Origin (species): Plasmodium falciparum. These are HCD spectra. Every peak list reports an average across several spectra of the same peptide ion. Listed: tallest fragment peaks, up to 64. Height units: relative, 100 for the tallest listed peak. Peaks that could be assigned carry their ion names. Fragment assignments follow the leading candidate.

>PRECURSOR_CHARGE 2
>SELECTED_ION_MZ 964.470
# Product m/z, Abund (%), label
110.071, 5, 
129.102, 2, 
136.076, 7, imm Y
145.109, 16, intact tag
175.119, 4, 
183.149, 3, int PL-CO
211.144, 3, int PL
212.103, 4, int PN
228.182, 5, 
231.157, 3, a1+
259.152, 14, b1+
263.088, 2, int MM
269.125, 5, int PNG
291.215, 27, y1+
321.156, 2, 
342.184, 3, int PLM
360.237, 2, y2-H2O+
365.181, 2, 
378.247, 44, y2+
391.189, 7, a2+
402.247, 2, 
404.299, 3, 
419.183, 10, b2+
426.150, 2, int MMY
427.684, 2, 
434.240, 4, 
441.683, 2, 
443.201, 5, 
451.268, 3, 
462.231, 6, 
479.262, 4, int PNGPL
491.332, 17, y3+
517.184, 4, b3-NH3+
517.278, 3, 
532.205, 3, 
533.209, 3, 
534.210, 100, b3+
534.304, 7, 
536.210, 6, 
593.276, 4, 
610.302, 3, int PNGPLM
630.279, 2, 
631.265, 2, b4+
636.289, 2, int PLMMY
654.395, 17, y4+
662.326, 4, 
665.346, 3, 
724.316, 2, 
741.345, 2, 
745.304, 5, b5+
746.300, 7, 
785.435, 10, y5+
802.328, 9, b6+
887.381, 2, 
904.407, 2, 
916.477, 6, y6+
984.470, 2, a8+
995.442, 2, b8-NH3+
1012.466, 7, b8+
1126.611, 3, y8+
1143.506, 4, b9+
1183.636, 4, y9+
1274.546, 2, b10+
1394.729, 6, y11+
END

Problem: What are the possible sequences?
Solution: [iTRAQ4plex]-NC[Carbamidomethyl]DPNGPLMMYISK[iTRAQ4plex] (99%)

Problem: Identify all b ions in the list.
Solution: b1, b2, b3, b4, b5, b6, b8, b9 and b10.

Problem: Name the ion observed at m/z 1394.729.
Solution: For m/z 1394.729, the assignment is y11+: the last 11 residues (PNGPLMMYISK), charge 1+.

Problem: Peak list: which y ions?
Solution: y1, y2, y3, y4, y5, y6, y8, y9 and y11.